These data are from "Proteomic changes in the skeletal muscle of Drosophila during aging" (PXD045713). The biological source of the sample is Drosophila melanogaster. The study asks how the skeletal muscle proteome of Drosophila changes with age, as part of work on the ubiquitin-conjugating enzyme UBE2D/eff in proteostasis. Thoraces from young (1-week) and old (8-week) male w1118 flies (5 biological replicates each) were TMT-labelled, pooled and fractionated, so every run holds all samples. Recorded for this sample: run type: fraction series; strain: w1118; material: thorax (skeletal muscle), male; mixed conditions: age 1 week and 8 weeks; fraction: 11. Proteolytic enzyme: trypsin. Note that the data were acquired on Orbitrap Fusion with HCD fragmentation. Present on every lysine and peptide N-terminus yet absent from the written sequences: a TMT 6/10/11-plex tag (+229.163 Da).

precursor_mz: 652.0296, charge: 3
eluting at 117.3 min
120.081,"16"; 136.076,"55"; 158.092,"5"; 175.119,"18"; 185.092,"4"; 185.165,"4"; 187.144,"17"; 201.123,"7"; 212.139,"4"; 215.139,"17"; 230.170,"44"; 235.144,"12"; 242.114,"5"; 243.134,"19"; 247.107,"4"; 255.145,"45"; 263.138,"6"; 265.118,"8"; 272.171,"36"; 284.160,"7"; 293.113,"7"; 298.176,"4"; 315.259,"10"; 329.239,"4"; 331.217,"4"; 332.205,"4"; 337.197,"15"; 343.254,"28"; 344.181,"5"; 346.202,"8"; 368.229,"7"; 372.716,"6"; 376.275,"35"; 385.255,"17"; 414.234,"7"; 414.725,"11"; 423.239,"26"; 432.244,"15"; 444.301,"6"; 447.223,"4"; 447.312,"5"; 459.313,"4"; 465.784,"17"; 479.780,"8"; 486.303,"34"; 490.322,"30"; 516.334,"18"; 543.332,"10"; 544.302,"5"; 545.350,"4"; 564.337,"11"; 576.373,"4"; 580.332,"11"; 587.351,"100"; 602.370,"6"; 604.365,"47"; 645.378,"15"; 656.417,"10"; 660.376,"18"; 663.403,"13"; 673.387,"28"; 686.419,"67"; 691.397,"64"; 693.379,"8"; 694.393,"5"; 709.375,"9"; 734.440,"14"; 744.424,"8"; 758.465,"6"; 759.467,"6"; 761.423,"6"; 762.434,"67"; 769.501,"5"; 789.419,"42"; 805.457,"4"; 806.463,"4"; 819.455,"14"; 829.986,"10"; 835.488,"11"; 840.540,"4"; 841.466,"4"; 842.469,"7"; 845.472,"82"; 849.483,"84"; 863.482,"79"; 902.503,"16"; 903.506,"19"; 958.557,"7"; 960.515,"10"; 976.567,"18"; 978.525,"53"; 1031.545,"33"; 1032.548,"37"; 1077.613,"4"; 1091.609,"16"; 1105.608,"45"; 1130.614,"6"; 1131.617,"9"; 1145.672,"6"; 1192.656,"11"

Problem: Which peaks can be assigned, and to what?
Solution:
120.081 imm(F)
136.076 imm(Y)
158.092 y1-NH3
175.119 y1
187.144 int TL-CO
201.123 int VT
215.139 int TL
230.170 whole tag
235.144 y4-NH3++
243.134 int LE
255.145 y2-NH3
263.138 int YV
265.118 int EY-CO
272.171 y2
293.113 int EY
315.259 a1
343.254 b1
344.181 int TLE
368.229 y3-NH3
385.255 y3
486.303 y4
490.322 b2
576.373 a3
587.351 y5
604.365 b3
663.403 a4
673.387 b4-H2O
686.419 y6
691.397 b4
734.440 a5
744.424 b5-H2O
762.434 b5
835.488 a6
845.472 b6-H2O
849.483 y7
863.482 b6
958.557 b7-H2O
960.515 y8-H2O
976.567 b7
978.525 y8
1077.613 a8
1091.609 y9
1105.608 b8
1192.656 y10

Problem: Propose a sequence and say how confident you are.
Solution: IFNSATLEYVTTLPR, 0.90
Apparently also in the isolation window: TLTDELEVIEGM(ox)K, charge 3, m/z 651.36; its peaks: y1 376.275, b2 444.301, b3 545.350, y3 580.332, b4 660.376, y4 709.375, b5 789.419, b6 902.503, b7 1031.545, b8 1130.614